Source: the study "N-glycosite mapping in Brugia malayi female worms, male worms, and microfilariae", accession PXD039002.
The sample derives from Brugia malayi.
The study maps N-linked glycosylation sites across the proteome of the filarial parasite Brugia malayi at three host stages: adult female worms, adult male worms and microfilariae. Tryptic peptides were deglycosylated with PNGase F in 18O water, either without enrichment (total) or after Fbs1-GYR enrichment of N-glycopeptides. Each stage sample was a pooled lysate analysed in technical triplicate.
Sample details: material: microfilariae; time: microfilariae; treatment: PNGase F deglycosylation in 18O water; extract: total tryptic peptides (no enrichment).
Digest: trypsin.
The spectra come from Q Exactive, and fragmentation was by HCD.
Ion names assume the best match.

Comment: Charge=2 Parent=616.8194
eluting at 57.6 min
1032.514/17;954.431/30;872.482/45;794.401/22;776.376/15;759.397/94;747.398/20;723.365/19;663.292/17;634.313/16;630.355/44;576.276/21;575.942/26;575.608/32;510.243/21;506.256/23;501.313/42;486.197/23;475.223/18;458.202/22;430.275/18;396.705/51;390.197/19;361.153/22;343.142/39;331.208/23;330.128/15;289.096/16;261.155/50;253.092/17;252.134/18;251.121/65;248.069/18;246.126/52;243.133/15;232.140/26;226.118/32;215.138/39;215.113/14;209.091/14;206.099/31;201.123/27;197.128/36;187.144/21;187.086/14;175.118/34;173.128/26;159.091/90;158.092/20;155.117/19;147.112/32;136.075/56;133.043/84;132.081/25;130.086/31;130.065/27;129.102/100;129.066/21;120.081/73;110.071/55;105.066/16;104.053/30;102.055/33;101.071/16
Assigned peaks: 175.118 = y1 | 232.140 = y2 | 331.208 = y3 | 430.275 = y4 | 501.313 = y5 | 630.355 = y6 | 759.397 = y7 | 872.482 = y8 | 1032.514 = y9 | 201.123 = b2 | 361.153 = b3 | 158.092 = y1-17 | 215.113 = y2-17 | 343.142 = b3-18 | 173.128 = a2 | 330.128 = int. EEA | 102.055 = E immonium | 133.043 = C(cam) immonium
Proposed sequence: LSC[+57.0215]IEEAVVGR [near certain]
Precursor mass error: +1.0 ppm; Backbone bonds with an ion: 9 of 10; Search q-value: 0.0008; Taxon: Brugia malayi; Neutral mass: 1231.624 Da; Order taken from the database: L1-S2